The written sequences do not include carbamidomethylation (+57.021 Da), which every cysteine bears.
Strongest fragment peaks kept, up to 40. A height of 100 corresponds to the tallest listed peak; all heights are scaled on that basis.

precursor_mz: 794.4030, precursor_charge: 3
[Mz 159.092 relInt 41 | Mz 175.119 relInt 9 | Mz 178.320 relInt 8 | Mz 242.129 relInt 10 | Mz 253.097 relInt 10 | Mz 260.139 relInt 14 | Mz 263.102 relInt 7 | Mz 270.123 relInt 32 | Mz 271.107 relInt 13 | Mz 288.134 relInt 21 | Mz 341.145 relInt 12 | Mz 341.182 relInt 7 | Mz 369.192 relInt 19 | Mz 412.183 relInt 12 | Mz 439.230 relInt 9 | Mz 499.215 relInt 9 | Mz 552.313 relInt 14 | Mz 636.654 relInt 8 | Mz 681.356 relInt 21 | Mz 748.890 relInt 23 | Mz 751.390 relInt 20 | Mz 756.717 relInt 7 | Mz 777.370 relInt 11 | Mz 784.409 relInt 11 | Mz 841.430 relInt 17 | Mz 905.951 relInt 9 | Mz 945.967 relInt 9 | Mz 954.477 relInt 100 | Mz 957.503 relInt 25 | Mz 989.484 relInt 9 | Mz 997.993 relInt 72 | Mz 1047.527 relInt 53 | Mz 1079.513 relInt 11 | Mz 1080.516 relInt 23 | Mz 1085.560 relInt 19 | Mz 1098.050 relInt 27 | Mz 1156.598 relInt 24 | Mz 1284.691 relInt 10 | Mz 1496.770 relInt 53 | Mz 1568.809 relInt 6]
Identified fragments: 175.119 [y1 +R] | 439.230 [y3 +TY] | 552.313 [y4 +L] | 681.356 [y5 +E] | 341.182 [y5(2+)] | 957.503 [y7 +YL] | 1085.560 [y8 +Q] | 1156.598 [y9 +A] | 1284.691 [y10 +K] | 1496.770 [y12 +PD] | 748.890 [y12(2+)] | 784.409 [y13(2+) +A] | 841.430 [y14(2+) +N] | 905.951 [y15(2+) +E] | 954.477 [y16(2+) +P] | 997.993 [y17(2+) +S] | 1047.527 [y18(2+) +V] | 1098.050 [y19(2+) +T] | 288.134 [b2 +WT] | 945.967 [y16-17(2+)] | 989.484 [y17-17(2+)] | 270.123 [b2-18] | 369.192 [b3-18] | 260.139 [a2] | 341.145 [internal PEN] | 412.183 [internal PENA] | 159.092 [W immonium]
Leading candidate: WTVSPENAPDKAQYLELTYR (prob. 90%)
Error: +7.2 ppm; Explained intensity: 82%; Cleavages seen: 16 of 19; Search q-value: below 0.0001; Residues whose order the peaks leave open: P9-D10, Y14-L15, T18-Y19

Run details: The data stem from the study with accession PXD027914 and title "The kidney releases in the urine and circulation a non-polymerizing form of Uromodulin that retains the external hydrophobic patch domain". The sample: organism: Homo sapiens; method: Orbitrap Fusion Lumos, trypsin digest, EThcD. Proteolysis: trypsin. The experiment used HCD for fragmentation.